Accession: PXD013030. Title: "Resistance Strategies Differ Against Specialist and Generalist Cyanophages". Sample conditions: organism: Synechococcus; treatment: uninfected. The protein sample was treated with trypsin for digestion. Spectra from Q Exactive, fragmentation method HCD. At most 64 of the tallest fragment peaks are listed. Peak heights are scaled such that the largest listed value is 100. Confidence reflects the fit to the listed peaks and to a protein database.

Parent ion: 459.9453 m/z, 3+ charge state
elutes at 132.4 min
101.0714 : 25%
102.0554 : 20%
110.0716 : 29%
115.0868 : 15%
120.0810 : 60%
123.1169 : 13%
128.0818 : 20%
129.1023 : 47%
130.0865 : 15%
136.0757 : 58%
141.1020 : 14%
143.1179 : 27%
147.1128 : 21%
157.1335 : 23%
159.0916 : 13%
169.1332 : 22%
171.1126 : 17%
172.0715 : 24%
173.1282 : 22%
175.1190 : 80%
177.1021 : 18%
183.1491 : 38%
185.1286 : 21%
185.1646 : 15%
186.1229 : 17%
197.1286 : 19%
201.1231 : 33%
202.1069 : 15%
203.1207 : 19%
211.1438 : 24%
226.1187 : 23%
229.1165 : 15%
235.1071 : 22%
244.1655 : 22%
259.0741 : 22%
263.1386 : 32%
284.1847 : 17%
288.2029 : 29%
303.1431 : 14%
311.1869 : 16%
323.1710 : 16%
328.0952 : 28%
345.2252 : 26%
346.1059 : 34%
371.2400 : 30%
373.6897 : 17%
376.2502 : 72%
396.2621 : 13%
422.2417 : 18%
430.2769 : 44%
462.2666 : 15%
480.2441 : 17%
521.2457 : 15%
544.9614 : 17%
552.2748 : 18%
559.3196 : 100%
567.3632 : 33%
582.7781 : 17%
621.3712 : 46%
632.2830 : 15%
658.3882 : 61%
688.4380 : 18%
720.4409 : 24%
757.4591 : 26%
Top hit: [Carbamidomethyl]-KLPPQVVEAALR
Confidence: 0.40
Alternative assignments: K[Carbamidomethyl]LPPQVVEAALR (prob. 0.25)
These differ only in where the modification sits.
Neutral mass: 1376.814 Da
Ions assigned (best match): 175.12 = y1, 288.20 = y2, 430.28 = y4, 559.32 = y5, 658.39 = y6, 757.46 = y7, 186.12 = b1, 396.26 = b3, 621.37 = b5, 311.19 = b5++, 720.44 = b6, 141.10 = b2-H2O++, 323.17 = int(PPQ), 422.24 = int(PPQV), 101.07 = immonium Q, 102.06 = immonium E